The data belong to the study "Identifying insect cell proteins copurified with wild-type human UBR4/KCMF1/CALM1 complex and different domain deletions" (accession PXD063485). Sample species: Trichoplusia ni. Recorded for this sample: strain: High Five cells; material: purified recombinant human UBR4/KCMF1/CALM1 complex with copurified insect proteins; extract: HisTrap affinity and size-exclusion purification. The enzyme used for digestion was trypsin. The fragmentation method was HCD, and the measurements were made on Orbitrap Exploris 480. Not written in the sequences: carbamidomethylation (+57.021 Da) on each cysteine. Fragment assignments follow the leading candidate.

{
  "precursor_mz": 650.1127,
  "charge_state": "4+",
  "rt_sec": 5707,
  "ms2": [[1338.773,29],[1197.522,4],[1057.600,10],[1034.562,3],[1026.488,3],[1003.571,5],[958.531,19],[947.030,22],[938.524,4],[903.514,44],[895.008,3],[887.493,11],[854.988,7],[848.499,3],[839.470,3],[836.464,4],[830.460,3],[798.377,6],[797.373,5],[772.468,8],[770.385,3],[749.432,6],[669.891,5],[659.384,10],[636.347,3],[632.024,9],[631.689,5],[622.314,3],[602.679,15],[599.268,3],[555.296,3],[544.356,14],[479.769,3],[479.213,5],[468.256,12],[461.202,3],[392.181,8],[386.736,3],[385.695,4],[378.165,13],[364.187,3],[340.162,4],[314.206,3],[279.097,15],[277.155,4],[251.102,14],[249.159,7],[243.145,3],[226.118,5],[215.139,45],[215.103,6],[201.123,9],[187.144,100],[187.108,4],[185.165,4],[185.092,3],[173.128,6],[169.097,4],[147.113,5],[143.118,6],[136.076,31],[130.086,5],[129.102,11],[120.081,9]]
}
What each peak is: 129.102 y1-18 | 130.086 y1-17 | 136.076 imm. Y | 147.113 y1 | 169.097 int PA | 185.092 int SP | 187.108 int VD-28 | 187.144 a2 | 201.123 y2-17 | 215.103 int VD | 215.139 b2 | 226.118 int PGA | 243.145 int NK | 249.159 int YL-28 | 251.102 int DY-28 | 277.155 int YL | 279.097 int DY | 314.206 b3 | 340.162 int PGAN | 364.187 int YLS | 378.165 int VDY | 386.736 y7(2+) | 392.181 int DYL | 468.256 int PGANK | 479.213 int DYLS | 479.769 y9(2+) | 544.356 y5 | 602.679 y18(3+) | 631.689 y19(3+) | 632.024 y19(3+) isotope | 659.384 y6 | 669.891 y13(2+) | 772.468 y7 | 854.988 y17(2+) | 887.493 y8 | 895.008 y18-17(2+) | 903.514 y18(2+) | 938.524 y19-17(2+) | 947.030 y19(2+) | 958.531 y9 | 1003.571 y20(2+) | 1057.600 y10 | 1338.773 y13
Top hit: TLVDYLSPGANKPAIVADIDARVAK (confidence 99%)
Formula: C116H193N31O36
Intensity explained: 86%
Protein: Coatomer subunit epsilon (LOC113503389, A0A7E5WLW0)
Protein's organism: Trichoplusia ni
Precursor neutral mass: 2596.422 Da
Stretches of unproven order: T1-L2, D4-Y5, G9-K12, P13-I15, A21-A24